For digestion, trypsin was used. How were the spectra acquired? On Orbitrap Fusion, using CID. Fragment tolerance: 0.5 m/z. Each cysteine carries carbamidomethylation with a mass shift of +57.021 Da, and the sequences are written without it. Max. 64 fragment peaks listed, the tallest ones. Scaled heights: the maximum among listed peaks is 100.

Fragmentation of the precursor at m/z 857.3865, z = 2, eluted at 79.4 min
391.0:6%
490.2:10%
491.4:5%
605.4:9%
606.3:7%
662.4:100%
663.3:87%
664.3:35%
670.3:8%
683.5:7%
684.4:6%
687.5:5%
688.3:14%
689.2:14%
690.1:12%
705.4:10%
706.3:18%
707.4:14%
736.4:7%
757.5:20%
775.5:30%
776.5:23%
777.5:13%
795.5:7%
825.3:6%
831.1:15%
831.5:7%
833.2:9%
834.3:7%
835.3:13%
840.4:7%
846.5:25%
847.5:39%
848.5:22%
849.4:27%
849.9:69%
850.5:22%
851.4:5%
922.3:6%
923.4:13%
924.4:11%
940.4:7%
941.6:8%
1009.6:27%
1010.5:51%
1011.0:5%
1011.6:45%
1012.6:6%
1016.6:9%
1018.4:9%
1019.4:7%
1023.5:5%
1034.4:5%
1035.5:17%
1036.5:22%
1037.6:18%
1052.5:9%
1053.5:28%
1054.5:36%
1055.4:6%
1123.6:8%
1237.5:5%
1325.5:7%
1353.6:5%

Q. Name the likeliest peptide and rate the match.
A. TTCDNIYAIGDVTDR, probability 0.99

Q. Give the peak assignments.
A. 490.2 y4, 605.4 y5, 662.4 y6, 775.5 y7, 846.5 y8, 1009.6 y9, 705.4 b6, 1052.5 b9, 757.5 y7-H2O, 687.5 b6-H2O, 688.3 b6-NH3, 922.3 b8-NH3, 1034.4 b9-H2O, 1035.5 b9-NH3, 840.4 a7

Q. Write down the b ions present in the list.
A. b6 and b9.

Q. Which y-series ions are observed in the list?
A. y4, y5, y6, y7, y8 and y9.

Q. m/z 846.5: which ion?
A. That's y8 at m/z 846.5, in other words the last 8 residues (AIGDVTDR), charge 1+.